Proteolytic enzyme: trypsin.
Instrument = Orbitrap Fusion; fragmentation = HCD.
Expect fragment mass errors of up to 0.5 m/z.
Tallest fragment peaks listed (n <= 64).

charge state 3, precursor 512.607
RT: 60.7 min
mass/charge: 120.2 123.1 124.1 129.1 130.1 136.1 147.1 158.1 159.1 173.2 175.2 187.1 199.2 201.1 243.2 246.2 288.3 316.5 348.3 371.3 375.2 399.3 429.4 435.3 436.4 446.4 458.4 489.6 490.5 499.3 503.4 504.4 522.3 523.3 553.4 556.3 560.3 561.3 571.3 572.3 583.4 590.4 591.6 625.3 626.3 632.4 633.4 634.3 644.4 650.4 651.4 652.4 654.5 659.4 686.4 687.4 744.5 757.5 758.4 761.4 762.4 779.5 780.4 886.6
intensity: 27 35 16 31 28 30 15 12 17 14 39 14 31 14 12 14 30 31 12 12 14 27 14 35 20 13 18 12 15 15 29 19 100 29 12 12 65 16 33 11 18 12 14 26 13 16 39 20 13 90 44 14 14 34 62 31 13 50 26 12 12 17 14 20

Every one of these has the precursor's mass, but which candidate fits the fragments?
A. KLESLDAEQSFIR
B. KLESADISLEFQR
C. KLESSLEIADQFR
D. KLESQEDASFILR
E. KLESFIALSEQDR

The answer is A.

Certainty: very strong
Identified fragments:
ion	m/z
F immonium	120.2
y1-NH3	158.1
y1	175.2
y2	288.3
b3	371.3
y3	435.3
b4	458.4
y4	522.3
y4 iso1	523.3
b5-H2O	553.4
b5	571.3
b5 iso1	572.3
y10^2	583.4
y5-NH3	633.4
y5-NH3 iso1	634.3
y5	650.4
y5 iso1	651.4
b6	686.4
b6 iso1	687.4
b7	757.5
b7 iso1	758.4
y6-NH3	762.4
y6	779.5
b8	886.6